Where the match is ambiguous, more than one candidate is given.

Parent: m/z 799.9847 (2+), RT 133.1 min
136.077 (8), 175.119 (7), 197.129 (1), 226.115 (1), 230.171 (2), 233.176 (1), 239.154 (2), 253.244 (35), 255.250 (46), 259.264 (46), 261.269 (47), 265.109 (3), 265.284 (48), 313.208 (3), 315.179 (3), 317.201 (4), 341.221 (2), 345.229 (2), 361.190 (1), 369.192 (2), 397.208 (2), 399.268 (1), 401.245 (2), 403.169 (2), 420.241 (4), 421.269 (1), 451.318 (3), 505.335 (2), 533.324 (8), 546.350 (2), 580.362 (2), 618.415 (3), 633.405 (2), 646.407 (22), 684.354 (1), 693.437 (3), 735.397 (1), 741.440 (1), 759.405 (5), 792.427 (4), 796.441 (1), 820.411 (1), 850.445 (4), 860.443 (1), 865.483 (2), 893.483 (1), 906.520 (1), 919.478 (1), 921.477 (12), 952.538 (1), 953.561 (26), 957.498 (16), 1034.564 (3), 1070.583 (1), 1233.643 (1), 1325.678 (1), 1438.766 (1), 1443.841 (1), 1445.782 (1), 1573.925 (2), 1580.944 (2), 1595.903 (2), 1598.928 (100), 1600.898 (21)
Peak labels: 451.318 (y1); 580.362 (y2); 693.437 (y3); 953.561 (y5); 420.241 (b1); 533.324 (b2); 646.407 (b3); 906.520 (b5); 505.335 (a2); 618.415 (a3); 136.077 (Y immonium)
Best hit: (+304.21)-DLIPYLEK(+304.21)
ID confidence: confident
PTMs: a TMTpro tag on the N-terminus and a TMTpro tag on K8
Error: -1.7 ppm
Matched intensity: 15%
Bonds covered: 6 of 7
From protein: U5 small nuclear ribonucleoprotein 200 kDa helicase (Snrnp200, A0A8C2MZ99)
Location: 1596-1603
Precursor neutral mass: 1597.955 Da
Order taken from the database: P4-Y5
Likely also present: (+304.21)-VAASC(+57.02)GAIQYIPTELDQVR, charge 3, m/z 799.09; its peaks: 175.119 (y1); 860.443 (y7); 921.477 (b7); 957.498 (y8); 1034.564 (b8); 1070.583 (y9); 1233.643 (y10); 1325.678 (b10); 1438.766 (b11)

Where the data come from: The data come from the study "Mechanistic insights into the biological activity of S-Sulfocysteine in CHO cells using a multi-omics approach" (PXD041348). The sample comes from Cricetulus griseus. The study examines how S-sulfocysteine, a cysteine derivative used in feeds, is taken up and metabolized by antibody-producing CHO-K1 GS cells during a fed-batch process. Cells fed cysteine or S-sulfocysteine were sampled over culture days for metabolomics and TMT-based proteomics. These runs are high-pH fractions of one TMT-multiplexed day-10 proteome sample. The sample: run type: fraction series; strain: CHO-K1 GS; material: cells; extract: tryptic peptides, high pH reversed-phase fraction; fraction: fraction 3. Enzymatic digestion was performed using trypsin. Data were collected on timsTOF Pro.